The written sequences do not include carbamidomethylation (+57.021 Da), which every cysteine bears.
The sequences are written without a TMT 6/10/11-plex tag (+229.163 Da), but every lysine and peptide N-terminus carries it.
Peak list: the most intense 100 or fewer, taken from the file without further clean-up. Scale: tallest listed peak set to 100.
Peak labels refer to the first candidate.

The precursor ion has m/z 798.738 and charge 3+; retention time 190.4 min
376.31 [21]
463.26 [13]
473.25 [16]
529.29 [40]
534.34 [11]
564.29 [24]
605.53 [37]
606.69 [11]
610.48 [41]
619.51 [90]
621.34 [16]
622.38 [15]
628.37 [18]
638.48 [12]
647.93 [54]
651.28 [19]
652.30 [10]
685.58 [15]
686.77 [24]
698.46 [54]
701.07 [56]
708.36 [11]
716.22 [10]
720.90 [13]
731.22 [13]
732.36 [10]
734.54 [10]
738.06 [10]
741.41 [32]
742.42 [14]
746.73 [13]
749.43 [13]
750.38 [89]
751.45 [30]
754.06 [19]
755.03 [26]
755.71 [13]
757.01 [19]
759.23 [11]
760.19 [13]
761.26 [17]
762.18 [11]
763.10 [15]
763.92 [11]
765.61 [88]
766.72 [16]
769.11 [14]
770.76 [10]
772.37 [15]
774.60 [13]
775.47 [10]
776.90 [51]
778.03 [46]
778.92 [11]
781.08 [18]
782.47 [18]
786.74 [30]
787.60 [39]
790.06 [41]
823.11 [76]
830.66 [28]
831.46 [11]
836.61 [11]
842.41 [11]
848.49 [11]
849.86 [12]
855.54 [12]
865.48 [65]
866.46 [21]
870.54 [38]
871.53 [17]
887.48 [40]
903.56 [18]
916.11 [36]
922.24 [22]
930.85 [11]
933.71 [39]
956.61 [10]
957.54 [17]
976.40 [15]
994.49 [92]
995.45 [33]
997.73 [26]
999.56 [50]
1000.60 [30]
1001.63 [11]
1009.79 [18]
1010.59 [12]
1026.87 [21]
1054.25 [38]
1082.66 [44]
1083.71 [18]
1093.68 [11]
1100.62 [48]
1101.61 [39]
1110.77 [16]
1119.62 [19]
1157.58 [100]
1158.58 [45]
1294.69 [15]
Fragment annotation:
* 564.29 = y4
* 750.38 = y6 +GE
* 865.48 = y7 +N[Deamidated]
* 994.49 = y8 +E
* 1157.58 = y9 +Y
* 1294.69 = y10 +H
* 647.93 = y10^2
* 698.46 = y11^2 +T
* 763.10 = y12^2 +E
* 933.71 = y15^2 +VLE
* 529.29 = b3 +LAD
* 628.37 = b4 +V
* 741.41 = b5 +L
* 870.54 = b6 +E
* 999.56 = b7 +E
* 1100.62 = b8 +T
* 619.51 = b9^2 +H
* 701.07 = b10^2 +Y
* 765.61 = b11^2 +E
* 823.11 = b12^2 +N[Deamidated]
* 916.11 = b14^2 +GE
* 997.73 = b15^2 +Y
* 1054.25 = b16^2 +I
* 1110.77 = b17^2 +I
* 742.42 = b5 isotope
* 751.45 = y6 isotope
* 866.46 = y7 isotope
* 871.53 = b6 isotope
* 995.45 = y8 isotope
* 1000.60 = b7 isotope
* 1101.61 = b8 isotope
* 1158.58 = y9 isotope
Best candidate: LADVLEETHYEN[Deamidated]GEYIIR [98%]
Formula: C104[13C]4H165N24[15N]O36 | Share of listed intensity explained: 54% | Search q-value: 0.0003 | Observed mass: 2393.192 Da | Order taken from the database: L1-D3, G13-E14

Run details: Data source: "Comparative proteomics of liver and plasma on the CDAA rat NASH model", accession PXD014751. The material is from Rattus norvegicus. Conditions of this sample: strain: Han Wistar (RjHan:WI); time: 12 weeks on diet; diet: CDAA and CSAA animals mixed in one TMT plex. Enzymatic digestion was performed using trypsin. For these measurements the instrument was Orbitrap Fusion Lumos and fragmentation was done by CID. The fragment scans are low resolution (about ±0.5 m/z).